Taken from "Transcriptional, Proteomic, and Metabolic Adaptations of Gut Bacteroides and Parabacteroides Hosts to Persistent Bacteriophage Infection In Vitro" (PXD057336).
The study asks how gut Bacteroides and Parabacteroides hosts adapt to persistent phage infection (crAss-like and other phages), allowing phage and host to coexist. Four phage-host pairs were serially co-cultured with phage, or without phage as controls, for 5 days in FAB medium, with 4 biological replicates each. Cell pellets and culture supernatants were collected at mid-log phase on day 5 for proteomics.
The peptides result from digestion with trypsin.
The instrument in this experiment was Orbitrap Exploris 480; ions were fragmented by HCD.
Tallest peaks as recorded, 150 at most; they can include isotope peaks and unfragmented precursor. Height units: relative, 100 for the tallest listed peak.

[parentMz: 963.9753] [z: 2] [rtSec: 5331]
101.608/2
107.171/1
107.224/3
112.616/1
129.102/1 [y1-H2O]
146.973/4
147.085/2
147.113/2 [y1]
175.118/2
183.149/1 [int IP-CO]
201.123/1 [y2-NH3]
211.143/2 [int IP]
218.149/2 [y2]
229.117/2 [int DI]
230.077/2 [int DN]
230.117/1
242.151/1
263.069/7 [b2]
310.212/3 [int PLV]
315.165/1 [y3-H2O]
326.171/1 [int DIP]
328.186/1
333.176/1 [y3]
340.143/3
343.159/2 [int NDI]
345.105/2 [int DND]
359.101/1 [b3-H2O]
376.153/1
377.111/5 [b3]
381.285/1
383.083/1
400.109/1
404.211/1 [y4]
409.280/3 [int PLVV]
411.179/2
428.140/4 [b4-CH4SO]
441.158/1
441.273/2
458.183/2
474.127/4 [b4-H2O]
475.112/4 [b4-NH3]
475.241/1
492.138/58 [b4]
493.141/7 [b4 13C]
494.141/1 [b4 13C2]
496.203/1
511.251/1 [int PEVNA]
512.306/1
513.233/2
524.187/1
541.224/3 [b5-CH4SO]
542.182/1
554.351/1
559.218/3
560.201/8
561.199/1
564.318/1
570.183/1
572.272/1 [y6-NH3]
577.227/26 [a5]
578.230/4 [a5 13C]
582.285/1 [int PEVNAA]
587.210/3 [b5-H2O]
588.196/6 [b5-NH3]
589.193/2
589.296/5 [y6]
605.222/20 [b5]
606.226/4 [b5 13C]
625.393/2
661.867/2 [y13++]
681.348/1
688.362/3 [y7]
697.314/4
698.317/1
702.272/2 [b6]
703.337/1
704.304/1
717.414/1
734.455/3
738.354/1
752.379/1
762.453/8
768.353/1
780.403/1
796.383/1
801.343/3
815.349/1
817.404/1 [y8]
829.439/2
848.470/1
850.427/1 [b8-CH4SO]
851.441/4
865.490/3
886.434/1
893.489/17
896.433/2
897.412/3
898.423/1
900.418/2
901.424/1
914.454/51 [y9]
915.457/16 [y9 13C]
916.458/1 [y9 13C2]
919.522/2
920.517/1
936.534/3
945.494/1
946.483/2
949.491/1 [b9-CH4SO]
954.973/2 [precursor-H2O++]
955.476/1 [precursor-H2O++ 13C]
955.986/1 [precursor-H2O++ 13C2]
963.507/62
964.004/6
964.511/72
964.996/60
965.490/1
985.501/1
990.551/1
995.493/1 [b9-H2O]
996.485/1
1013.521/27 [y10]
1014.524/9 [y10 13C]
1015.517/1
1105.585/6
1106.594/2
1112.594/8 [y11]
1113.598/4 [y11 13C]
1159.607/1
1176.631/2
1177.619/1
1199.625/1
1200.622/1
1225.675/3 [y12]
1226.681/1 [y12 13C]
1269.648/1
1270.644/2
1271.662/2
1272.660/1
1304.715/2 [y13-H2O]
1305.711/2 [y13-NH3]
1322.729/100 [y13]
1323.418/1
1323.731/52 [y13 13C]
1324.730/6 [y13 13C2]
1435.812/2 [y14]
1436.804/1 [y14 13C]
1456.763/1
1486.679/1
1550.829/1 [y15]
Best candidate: M(ox)DNDIPLVVPEVNAADAK
Assignment confidence: 0.99
Theoretical neutral mass: 1925.9404 Da | Precursor mass error: -2.3 ppm | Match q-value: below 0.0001 | Source protein: Aspartate-semialdehyde dehydrogenase (asd, A0A6N2X5W9) | Location: 99-116